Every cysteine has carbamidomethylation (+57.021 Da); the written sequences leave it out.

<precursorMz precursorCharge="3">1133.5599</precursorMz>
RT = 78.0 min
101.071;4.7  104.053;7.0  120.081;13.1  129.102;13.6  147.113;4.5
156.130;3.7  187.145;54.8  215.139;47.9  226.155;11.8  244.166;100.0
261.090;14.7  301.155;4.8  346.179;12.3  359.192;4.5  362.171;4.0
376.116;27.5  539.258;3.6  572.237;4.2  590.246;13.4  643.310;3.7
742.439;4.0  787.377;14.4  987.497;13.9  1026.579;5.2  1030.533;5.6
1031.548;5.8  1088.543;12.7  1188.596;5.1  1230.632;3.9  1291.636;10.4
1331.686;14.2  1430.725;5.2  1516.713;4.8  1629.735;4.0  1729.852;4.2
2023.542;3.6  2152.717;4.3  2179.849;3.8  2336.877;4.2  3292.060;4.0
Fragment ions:
* 147.113 = y1 +K
* 244.166 = y2 +P
* 359.192 = y3 +D
* 742.439 = y7
* 1030.533 = y9 +CQ
* 1230.632 = y11 +TV
* 1331.686 = y12 +T
* 215.139 = b2 +TL
* 346.179 = b3 +M
* 590.246 = b5 +ED
* 129.102 = y1-H2O
* 226.155 = y2-H2O
* 572.237 = b5-H2O
* 187.145 = a2
* 261.090 = ME internal
* 376.116 = MED internal
* 101.071 = immonium Q
* 104.053 = immonium M
* 120.081 = immonium F
Sequence: TLMEDVENSFFLNVNSQVTTVCQALAKDPK, high
Molecular formula: C147H236N38O50S2; Explained intensity: 74%; Cleavages seen: 10 of 29; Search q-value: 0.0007; Taxon: Homo sapiens; Order not fixed by the main ion series: T1-L2, E4-D5, V6-V18, T20-V21, C22-Q23, A24-K27

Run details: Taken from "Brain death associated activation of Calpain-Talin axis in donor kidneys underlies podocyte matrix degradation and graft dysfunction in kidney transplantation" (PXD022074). Sample organism: Homo sapiens. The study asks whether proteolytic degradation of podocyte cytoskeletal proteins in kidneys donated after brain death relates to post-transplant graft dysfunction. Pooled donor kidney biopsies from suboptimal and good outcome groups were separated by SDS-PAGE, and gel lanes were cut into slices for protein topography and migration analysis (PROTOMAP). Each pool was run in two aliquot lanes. Proteins were digested with trypsin. Acquisition was done on Q Exactive HF.